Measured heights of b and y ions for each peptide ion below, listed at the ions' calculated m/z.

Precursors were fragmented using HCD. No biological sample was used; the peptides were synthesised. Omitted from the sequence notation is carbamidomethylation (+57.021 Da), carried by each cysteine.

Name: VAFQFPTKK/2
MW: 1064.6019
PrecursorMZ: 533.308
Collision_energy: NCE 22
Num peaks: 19
147.113 84 y1
171.113 242 b2
275.208 19 y2
318.181 76 b3
374.721 11 y6++
376.255 13 y3
446.240 73 b4
448.255 999 y7++
460.255 5 b8++
473.308 191 y4
483.774 451 y8++
593.308 80 b5
620.377 234 y5
690.361 11 b6
748.435 157 y6
791.409 9 b7
895.504 291 y7
919.504 30 b8
966.541 70 y8

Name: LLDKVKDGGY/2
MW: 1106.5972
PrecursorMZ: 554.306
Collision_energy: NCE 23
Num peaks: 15
182.081 129 y1
227.175 342 b2
296.124 48 y3
342.202 214 b3
441.222 538 y8++
463.769 125 b9++
470.297 104 b4
497.764 452 y9++
539.246 197 y5
569.366 155 b5
638.314 381 y6
766.409 231 y7
812.488 81 b7
881.436 999 y8
994.520 77 y9

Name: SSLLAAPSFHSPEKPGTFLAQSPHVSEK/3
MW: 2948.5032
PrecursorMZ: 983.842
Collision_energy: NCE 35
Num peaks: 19
147.113 85 y1
175.071 88 b2
288.155 388 b3
363.187 242 y3
401.239 172 b4
462.256 149 y4
472.277 72 b5
599.315 95 y5
696.367 415 y6
783.400 163 y7
911.458 119 y8
982.495 134 y9
984.515 999 b19++
1038.529 65 y19++
1095.579 118 y10
1195.611 92 b12
1204.106 88 y22++
1239.624 97 y23++
1497.770 213 y14

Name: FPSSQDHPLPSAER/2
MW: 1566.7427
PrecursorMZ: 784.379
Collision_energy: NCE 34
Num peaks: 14
175.119 296 y1
245.128 46 b2
559.283 394 y5
618.802 42 y11++
672.367 108 y6
710.844 217 y13++
769.420 999 y7
799.337 57 b7
896.390 41 b8
906.479 380 y8
1009.474 44 b9
1021.506 51 y9
1236.597 40 y11
1323.629 153 y12